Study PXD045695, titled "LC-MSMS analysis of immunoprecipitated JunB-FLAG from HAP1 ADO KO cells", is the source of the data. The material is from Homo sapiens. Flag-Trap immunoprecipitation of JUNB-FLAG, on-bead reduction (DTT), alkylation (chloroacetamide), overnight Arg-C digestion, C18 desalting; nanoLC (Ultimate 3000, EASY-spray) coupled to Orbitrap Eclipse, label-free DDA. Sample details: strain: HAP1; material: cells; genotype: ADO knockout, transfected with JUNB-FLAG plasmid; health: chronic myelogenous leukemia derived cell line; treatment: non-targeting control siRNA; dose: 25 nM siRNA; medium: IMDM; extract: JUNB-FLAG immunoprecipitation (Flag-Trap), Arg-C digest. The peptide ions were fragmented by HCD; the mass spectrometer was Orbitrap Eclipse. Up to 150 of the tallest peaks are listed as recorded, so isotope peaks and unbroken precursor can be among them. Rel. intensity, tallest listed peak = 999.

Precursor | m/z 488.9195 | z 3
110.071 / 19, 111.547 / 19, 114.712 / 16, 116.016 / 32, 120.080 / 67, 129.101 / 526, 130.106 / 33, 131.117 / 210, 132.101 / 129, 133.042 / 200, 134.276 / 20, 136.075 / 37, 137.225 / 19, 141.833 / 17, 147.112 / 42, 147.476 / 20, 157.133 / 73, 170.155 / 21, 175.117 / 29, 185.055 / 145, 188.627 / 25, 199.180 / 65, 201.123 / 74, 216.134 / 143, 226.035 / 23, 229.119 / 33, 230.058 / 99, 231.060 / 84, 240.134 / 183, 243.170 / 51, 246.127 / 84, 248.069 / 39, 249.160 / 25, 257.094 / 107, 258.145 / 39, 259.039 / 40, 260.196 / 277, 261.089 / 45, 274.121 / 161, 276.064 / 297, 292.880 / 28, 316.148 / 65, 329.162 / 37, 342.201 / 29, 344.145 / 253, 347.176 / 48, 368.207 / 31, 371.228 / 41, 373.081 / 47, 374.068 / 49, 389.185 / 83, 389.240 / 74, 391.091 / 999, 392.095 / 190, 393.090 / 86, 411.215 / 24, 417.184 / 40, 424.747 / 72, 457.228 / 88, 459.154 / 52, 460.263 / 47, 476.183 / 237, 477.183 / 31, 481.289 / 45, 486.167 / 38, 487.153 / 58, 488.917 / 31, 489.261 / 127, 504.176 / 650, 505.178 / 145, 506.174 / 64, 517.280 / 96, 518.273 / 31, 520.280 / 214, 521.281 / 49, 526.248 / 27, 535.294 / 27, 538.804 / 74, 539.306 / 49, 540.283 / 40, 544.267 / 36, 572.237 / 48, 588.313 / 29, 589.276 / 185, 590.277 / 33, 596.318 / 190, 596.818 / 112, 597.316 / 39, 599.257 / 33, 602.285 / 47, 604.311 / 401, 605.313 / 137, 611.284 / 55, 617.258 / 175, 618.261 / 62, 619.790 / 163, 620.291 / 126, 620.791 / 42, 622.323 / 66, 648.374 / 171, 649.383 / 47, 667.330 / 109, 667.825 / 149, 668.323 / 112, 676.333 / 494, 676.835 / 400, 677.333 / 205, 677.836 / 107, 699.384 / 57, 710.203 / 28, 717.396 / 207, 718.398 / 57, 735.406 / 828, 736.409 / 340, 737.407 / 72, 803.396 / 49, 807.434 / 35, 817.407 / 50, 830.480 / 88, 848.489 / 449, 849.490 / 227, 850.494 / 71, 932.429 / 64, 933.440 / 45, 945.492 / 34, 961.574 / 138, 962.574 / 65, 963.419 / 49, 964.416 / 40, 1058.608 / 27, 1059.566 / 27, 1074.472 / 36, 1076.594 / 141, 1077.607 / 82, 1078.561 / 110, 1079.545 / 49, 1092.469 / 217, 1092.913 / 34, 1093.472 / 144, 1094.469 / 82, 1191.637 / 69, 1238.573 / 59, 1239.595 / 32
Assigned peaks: 132.101 (y1), 133.042 (imm C(cam)), 201.123 (IS internal), 216.134 (SK internal), 229.119 (DL internal), 231.060 (DD internal), 240.134 (EK-H2O internal), 243.170 (y2-NH3), 246.127 (a2), 248.069 (C[Carbamidomethyl]D-CO internal), 258.145 (EK internal), 260.196 (y2), 261.089 (ME internal), 274.121 (b2), 276.064 (C[Carbamidomethyl]D internal), 329.162 (SKM-H2O internal), 342.201 (DLI internal), 344.145 (DDL internal), 347.176 (SKM internal), 368.207 (y6²⁺), 371.228 (y3-H2O), 389.185 (KME internal), 389.240 (y3), 391.091 (C[Carbamidomethyl]DD internal), 392.095 (C[Carbamidomethyl]DD internal 13C), 424.747 (y7²⁺), 457.228 (DDLI internal), 476.183 (a4), 477.183 (a4 13C), 481.289 (y8²⁺), 486.167 (b4-H2O), 488.917 (precursor³⁺), 504.176 (b4), 505.178 (b4 13C), 517.280 (KMEK internal), 520.280 (y4), 521.281 (y4 13C), 538.804 (y9²⁺), 539.306 (y9²⁺ 13C), 596.318 (y10²⁺), 596.818 (y10²⁺ 13C), 597.316 (y10²⁺ 13C2), 617.258 (b5), 618.261 (b5 13C), 648.374 (y5), 649.383 (y5 13C), 667.330 (b11²⁺), 667.825 (y11-NH3²⁺), 668.323 (y11-NH3²⁺ 13C), 676.333 (y11²⁺), 676.835 (y11²⁺ 13C), 677.333 (y11²⁺ 13C2), 677.836 (y11²⁺ 13C3), 717.396 (y6-H2O), 718.398 (y6-H2O 13C), 735.406 (y6), 736.409 (y6 13C), 737.407 (y6 13C2), 830.480 (y7-H2O), 848.489 (y7), 849.490 (y7 13C), 850.494 (y7 13C2), 961.574 (y8), 962.574 (y8 13C), 1059.566 (y9-NH3), 1076.594 (y9), 1077.607 (y9 13C), 1191.637 (y10)
Candidate: IC[Carbamidomethyl]DDLISKMEKI
Match confidence: near certain, 99%
Other candidates: n/a
Modifications: carbamidomethylation on C2
Formula: C62H109N15O21S2
Theoretical neutral mass: 1463.7364 Da
Mass error: +0.2 ppm
Bond coverage: 11 of 11
From protein: Transforming acidic coiled-coil-containing protein 3 (TACC3, Q9Y6A5)